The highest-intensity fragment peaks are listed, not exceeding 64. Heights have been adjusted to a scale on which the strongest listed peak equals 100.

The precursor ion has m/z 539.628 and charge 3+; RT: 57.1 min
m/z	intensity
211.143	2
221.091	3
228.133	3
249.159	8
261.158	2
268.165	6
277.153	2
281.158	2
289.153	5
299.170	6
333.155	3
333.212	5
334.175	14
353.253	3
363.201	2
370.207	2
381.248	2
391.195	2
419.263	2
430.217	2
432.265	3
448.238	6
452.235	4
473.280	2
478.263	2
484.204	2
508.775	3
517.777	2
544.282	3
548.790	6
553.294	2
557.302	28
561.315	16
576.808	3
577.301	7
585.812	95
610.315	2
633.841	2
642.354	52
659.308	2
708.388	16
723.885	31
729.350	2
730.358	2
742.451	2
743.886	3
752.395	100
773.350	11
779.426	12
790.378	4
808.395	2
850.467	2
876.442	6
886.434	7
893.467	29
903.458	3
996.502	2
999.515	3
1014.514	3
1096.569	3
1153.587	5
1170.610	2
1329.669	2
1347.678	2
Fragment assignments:
752.395  y13++
585.812  y10++
642.354  y11++
723.885  y12++
557.302  y9++
334.175  b3+
773.350  y6-NH3+
249.159  int(YL-CO)
886.434  y7-NH3+
577.301  y10-NH3++
548.790  y9-NH3++
268.165  int(LGP)
1153.587  y10-NH3+
452.235  y7++
790.378  y6+
508.775  y8++
903.458  y7+
743.886  y13-NH3++
999.515  y8-NH3+
576.808  y10-H2O++
221.091  int(GY)
228.133  int(IN)
544.282  y4-NH3+
432.265  y3+
1096.569  y9-NH3+
633.841  y11-NH3++
659.308  y5-NH3+
381.248  int(LGPL)
211.143  int(PL)
391.195  int(GYLG)
281.158  y4++
1170.610  y10+
277.153  int(YL)
553.294  int(PLIND)
Sequence: IGYLGPLINDETRR (0.99)
Modified residues: none
Theoretical neutral mass: 1615.8682 Da
Bond coverage: 10 of 13
Cleavage: one end was not made by the enzyme

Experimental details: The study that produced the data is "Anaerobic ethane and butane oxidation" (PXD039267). The sample: organism: enrichment culture dominated by Candidatus Alkanivorans nitratireducens; material: enrichment culture cells; treatment: butane and nitrate; time: Phase 1 (nitrate reduction); setting: anaerobic bioreactor. Peptides were generated by digestion with trypsin. Mass spectrometer: Q Exactive. Fragmentation method: HCD.